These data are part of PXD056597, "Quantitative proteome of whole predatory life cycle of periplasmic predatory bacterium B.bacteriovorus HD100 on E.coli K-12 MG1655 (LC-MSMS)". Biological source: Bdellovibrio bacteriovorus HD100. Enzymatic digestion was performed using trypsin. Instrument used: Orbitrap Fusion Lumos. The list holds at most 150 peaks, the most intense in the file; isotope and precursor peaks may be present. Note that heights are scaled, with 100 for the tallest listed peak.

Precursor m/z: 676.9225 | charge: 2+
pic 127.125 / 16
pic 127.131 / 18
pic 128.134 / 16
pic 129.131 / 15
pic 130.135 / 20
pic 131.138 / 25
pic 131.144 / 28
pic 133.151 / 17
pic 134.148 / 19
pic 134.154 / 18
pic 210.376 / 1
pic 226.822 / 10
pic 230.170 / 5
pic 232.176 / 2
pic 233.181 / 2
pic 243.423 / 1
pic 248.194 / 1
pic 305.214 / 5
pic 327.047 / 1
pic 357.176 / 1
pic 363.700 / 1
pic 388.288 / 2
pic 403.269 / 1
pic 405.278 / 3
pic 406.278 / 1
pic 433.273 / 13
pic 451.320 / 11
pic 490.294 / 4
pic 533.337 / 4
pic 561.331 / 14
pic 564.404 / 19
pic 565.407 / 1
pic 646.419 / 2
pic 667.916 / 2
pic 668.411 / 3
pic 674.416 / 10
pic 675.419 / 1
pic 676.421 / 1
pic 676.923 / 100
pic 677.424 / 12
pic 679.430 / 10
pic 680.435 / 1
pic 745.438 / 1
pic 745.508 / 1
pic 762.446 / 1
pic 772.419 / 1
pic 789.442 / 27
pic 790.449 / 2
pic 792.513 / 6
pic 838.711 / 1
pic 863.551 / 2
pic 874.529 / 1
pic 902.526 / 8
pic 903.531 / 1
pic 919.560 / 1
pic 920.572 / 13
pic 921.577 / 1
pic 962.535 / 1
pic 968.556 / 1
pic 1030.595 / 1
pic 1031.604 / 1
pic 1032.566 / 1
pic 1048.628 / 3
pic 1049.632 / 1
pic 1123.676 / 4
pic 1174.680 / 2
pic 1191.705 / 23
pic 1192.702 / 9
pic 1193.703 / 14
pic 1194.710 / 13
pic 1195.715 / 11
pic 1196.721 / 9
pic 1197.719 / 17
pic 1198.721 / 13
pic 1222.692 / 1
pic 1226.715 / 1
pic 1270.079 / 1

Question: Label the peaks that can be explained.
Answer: y1 451.320 | y2 564.404 | y3 679.430 | y4 792.513 | y5 863.551 | y6 920.572 | b1 433.273 | b2 490.294 | b3 561.331 | b4 674.416 | b5 789.442 | b6 902.526 | b5-NH3 772.419 | a1 405.278 | a3 533.337 | a4 646.419 | a6 874.529 | prec-H2O²⁺ 667.916 | prec-NH3²⁺ 668.411 | prec²⁺ 676.923 | GAID internal 357.176 | whole tag 305.214 | reporter 127.125 | reporter 127.131 | reporter 128.134 | reporter 129.131 | reporter 130.135 | reporter 131.138 | reporter 131.144 | reporter 133.151 | reporter 134.148 | reporter 134.154 | a1 isotope 406.278 | y2 isotope 565.407 | b4 isotope 675.419 | b4 2nd isotope 676.421 | prec²⁺ isotope 677.424 | y3 isotope 680.435 | b5 isotope 790.449 | b6 isotope 903.531 | y6 isotope 921.577

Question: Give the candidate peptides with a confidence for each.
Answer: (+304.21)-QGAIDLK(+304.21) (confidence 99%)

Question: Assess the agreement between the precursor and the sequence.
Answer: m/z calculated: 676.9233. Resulting error: -1.2 ppm.

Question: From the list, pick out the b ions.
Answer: b1, b2, b3, b4, b5 and b6.